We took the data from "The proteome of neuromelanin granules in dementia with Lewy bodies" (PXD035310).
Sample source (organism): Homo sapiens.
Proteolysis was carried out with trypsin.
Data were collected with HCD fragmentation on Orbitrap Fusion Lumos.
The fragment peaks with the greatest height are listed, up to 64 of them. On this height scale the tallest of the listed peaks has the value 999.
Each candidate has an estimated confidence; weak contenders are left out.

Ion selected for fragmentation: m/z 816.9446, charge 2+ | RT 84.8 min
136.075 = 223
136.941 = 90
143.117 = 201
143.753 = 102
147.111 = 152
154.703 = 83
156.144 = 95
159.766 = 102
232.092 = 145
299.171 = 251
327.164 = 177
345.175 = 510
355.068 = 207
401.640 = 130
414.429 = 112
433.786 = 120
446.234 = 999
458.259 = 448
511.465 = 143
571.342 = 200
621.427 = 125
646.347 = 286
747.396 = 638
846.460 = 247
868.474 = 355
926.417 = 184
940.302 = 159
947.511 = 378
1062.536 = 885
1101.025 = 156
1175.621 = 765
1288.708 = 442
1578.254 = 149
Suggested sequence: [+57.0215]-SSLLLDTVTSIPSSR
Conf.: 0.70
Lower-ranked matches: other, probability 0.30
Measured neutral mass: 1631.875 Da
Peak assignments: 232.092 is b2; 327.164 is b3-H2O; 345.175 is b3; 446.234 is y4; 458.259 is b4; 571.342 is b5; 646.347 is y6; 747.396 is y7; 846.460 is y8; 868.474 is b8-H2O; 947.511 is y9; 1062.536 is y10; 1175.621 is y11; 1288.708 is y12